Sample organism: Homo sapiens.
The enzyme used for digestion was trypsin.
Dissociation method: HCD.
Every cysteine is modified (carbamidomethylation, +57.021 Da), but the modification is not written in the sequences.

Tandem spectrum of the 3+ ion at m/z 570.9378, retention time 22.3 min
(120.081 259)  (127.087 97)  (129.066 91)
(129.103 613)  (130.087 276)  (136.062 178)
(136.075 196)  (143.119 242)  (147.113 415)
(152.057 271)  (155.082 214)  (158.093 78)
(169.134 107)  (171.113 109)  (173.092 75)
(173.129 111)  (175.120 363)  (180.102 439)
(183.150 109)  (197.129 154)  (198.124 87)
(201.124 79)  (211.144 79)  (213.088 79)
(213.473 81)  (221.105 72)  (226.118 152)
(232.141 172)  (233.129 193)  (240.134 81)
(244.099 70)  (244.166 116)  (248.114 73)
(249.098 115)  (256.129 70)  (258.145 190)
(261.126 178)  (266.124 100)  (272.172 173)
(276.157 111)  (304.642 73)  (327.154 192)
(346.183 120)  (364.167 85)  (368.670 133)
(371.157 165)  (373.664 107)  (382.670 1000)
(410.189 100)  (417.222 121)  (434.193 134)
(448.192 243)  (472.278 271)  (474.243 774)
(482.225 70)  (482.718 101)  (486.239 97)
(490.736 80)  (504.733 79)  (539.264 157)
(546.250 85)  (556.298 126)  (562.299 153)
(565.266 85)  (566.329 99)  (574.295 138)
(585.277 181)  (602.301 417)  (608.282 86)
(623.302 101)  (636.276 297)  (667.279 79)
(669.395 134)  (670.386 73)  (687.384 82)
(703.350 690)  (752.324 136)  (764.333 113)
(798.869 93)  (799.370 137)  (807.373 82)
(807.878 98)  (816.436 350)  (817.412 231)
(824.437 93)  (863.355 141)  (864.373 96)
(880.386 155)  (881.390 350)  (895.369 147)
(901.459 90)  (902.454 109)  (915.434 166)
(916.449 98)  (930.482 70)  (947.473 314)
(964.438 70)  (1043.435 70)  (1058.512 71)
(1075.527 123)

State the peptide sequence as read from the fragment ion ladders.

Precursor: m/z 570.9378; charge: 3+; neutral mass: 1709.792 Da.

y ions: C-terminus first, starting mass water plus a proton (19.018):
y1 175.120: +156.102 = R
y3 346.183: +171.063 = a gap consistent with G + N
y4 417.222: +71.039 = A
y5 474.243: +57.021 = G
y6 602.301: +128.058 = Q
y7 703.350: +101.049 = T
y8 816.436: +113.086 = L/I
y9 947.473: +131.037 = M
y10 1075.527: +128.054 = Q
The gap from the last y ion to the whole peptide (MH+) is 635.27, which corresponds to an unresolved gap

b ions, from the N-terminus, starting at a proton (1.007):
b2 155.082: +154.075 = a gap consistent with G + P
b3 256.129: +101.047 = T
b4 371.157: +115.028 = D
b6 636.276: +265.119 = a gap consistent with H + Q
b7 764.333: +128.057 = Q
b8 895.369: +131.036 = M

Sequence with mass gaps: [gap 154.075]TD[gap 265.119]QMLTQGA[gap 171.063]R. L stands for leucine or isoleucine, which have the same mass.

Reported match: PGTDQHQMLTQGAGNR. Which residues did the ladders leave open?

- PG: calculated 154.074, observed 154.075
- QH: calculated 265.117, observed 265.119
- GN: calculated 171.064, observed 171.063
The peptide's calculated mass is 1709.790 Da.

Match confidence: secure, 99%
Assignments: y1 +R 175.12; y3 +GN 346.18; y4 +A 417.22; y5 +G 474.24; y6 +Q 602.30; y7 +T 703.35; y8 +L 816.44; y9 +M 947.47; y10 +Q 1075.53; y15^2 807.37; b2 +PG 155.08; b3 +T 256.13; b4 +D 371.16; b6 +QH 636.28; b7 +Q 764.33; b7^2 382.67; b8 +M 895.37; b8^2 448.19; b9^2 +L 504.73; y1-17 158.09; y6-17 585.28; y10-17 1058.51; y15-17^2 798.87; b7-18^2 373.66; b10-18^2 546.25; a2 127.09; a6 608.28; precursor-17^3 565.27; y15-17^2 M+1 799.37; y15^2 M+1 807.88